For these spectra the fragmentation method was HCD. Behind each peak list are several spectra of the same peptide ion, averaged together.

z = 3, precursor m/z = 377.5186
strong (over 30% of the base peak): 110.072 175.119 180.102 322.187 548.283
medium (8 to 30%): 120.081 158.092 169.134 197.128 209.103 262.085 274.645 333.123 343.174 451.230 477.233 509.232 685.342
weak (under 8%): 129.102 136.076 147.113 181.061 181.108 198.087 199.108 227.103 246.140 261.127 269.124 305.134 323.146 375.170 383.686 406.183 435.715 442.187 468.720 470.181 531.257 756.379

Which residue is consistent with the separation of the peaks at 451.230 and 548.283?
With a residue mass of 97.053, proline (P) matches the gap of 97.053.

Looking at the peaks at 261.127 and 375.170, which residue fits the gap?
A residue mass of 114.043, that of asparagine (N), matches the observed gap of 114.043.

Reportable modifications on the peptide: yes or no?
Yes, list oxidation on M2.

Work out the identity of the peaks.
175.119 -> y1+, 322.187 -> y2+, 451.230 -> y3+, 548.283 -> y4+, 274.645 -> y4++, 685.342 -> y5+, 343.174 -> y5++, 756.379 -> y6+, 435.715 -> y7++, 509.232 -> y8++, 261.127 -> b2+, 375.170 -> b3+, 158.092 -> y1-NH3+, 531.257 -> y4-NH3+, 477.233 -> y8-CH4SO++, 197.128 -> b2-CH4SO+, 181.108 -> internal AH-CO, 199.108 -> internal PE-CO, 209.103 -> internal AH, 227.103 -> internal PE, 262.085 -> internal M[+15.9949]N, 323.146 -> internal NAH, 333.123 -> internal M[+15.9949]NA, 470.181 -> internal M[+15.9949]NAH, 110.072 -> Imm-H, 120.081 -> Imm-F

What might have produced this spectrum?
- LM[+15.9949]NAHPEFR (confident, 99%)

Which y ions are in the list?
y1, y2, y3, y4, y5, y6, y7 and y8.

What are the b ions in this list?
b2 and b3.

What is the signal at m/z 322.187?
m/z 322.187 is assigned as y2+, that is, the last 2 residues (FR), charge 1+.